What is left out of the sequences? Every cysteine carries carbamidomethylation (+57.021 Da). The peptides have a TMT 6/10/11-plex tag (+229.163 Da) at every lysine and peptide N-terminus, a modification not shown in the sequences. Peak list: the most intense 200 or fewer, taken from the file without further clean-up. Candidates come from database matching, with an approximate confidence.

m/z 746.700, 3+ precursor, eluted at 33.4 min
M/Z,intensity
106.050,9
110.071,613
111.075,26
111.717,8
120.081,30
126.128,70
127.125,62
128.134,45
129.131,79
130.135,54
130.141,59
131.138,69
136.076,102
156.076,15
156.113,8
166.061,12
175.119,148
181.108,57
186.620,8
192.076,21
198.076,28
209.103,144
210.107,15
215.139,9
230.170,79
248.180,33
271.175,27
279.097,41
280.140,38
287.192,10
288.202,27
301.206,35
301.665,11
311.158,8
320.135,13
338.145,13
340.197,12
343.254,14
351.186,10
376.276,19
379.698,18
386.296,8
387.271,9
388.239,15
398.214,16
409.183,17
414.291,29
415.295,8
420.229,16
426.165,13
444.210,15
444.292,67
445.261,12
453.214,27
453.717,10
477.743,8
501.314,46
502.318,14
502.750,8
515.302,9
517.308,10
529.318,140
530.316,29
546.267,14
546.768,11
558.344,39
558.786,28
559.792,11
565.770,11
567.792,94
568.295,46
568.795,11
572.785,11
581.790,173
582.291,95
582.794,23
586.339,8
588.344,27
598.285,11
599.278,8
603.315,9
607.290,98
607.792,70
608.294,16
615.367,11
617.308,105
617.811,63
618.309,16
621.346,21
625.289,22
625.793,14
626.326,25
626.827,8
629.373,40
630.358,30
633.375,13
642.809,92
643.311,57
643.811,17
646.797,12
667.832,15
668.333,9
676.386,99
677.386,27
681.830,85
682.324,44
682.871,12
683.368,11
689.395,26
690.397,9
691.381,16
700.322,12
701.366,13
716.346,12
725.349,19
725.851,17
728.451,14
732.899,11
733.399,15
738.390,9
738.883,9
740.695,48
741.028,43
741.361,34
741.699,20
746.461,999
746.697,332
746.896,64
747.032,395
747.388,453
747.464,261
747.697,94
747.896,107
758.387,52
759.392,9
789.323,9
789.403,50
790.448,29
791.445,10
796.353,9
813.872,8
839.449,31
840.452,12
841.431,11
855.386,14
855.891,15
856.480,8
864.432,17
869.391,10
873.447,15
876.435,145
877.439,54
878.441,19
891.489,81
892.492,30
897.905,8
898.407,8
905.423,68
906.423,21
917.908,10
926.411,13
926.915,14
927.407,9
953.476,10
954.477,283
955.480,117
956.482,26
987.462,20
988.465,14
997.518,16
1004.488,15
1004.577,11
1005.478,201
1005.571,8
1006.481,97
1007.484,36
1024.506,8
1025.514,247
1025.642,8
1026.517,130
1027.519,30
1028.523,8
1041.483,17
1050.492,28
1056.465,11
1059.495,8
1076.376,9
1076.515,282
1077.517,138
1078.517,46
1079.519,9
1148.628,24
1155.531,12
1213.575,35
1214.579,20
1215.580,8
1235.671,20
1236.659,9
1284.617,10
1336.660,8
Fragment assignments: [(110.071, "imm H"), (111.075, "imm H isotope"), (120.081, "imm F"), (126.128, "reporter ion"), (127.125, "reporter ion"), (128.134, "reporter ion"), (129.131, "reporter ion"), (130.135, "reporter ion"), (130.141, "reporter ion"), (131.138, "reporter ion"), (136.076, "imm Y"), (175.119, "y1"), (181.108, "AH-CO internal"), (209.103, "AH internal"), (210.107, "AH internal isotope"), (230.170, "cleaved tag"), (271.175, "y2-NH3"), (279.097, "YD internal"), (280.140, "AHA internal"), (288.202, "y2"), (301.206, "b1"), (320.135, "HAE-H2O internal"), (338.145, "HAE internal"), (386.296, "a2"), (387.271, "y3"), (409.183, "AHAE internal"), (414.291, "b2"), (415.295, "b2 isotope"), (426.165, "DFY internal"), (444.292, "y4"), (501.314, "y5"), (502.318, "y5 isotope"), (529.318, "b3"), (572.785, "b8-H2O++"), (581.790, "b8++"), (582.291, "b8++ isotope"), (582.794, "b8++ 2nd isotope"), (598.285, "y11-H2O++"), (607.290, "y11++"), (607.792, "y11++ isotope"), (608.294, "y11++ 2nd isotope"), (617.308, "b9++"), (617.811, "b9++ isotope"), (618.309, "b9++ 2nd isotope"), (629.373, "y6"), (642.809, "y12++"), (643.311, "y12++ isotope"), (643.811, "y12++ 2nd isotope"), (676.386, "b4"), (677.386, "b4 isotope"), (681.830, "b10++"), (700.322, "y13++"), (716.346, "b11-H2O++"), (725.349, "b11++"), (725.851, "b11++ isotope"), (740.695, "precursor-H2O+++"), (741.028, "precursor-H2O+++ isotope"), (741.361, "precursor-H2O+++ 2nd isotope"), (741.699, "precursor-H2O+++ 3rd isotope"), (746.697, "precursor+++"), (747.032, "precursor+++ isotope"), (789.403, "y7"), (796.353, "b12-H2O++"), (839.449, "b5"), (840.452, "b5 isotope"), (855.386, "y15++"), (855.891, "y15++ isotope"), (869.391, "b13++"), (876.435, "y8"), (877.439, "y8 isotope"), (878.441, "y8 2nd isotope"), (897.905, "b14++"), (898.407, "b14++ isotope"), (926.411, "b15++"), (926.915, "b15++ isotope"), (954.477, "b6"), (955.480, "b6 isotope"), (956.482, "b6 2nd isotope"), (987.462, "y9-H2O"), (988.465, "y9-H2O isotope"), (997.518, "a7"), (1005.478, "y9"), (1006.481, "y9 isotope"), (1007.484, "y9 2nd isotope"), (1025.514, "b7"), (1026.517, "b7 isotope"), (1027.519, "b7 2nd isotope"), (1028.523, "b7 3rd isotope"), (1059.495, "y10-NH3"), (1076.515, "y10"), (1077.517, "y10 isotope"), (1078.517, "y10 2nd isotope"), (1079.519, "y10 3rd isotope"), (1213.575, "y11"), (1214.579, "y11 isotope"), (1215.580, "y11 2nd isotope"), (1284.617, "y12")]
Best match: AIDFYDAHAESCQGGVIR
Confidence in the match: almost certain, 99%
Modified residues: only the fixed ones | Elemental formula: C94[13C]4H149N26[15N]O31S | Bonds covered: 17 of 17 | Source protein: Rubrerythrin (DQK91_21470, A0A6P1ZEA9) | Measured neutral mass: 2237.078 Da | Residues whose order the peaks leave open: none

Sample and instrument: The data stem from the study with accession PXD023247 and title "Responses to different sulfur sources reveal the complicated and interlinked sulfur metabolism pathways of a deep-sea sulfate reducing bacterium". The sample was sourced from Oceanidesulfovibrio marinus. Experimental condition: run type: fraction series; strain: CS1; material: cells. The peptides result from digestion with trypsin. MS2 spectra: HCD, acquired on Q Exactive Plus.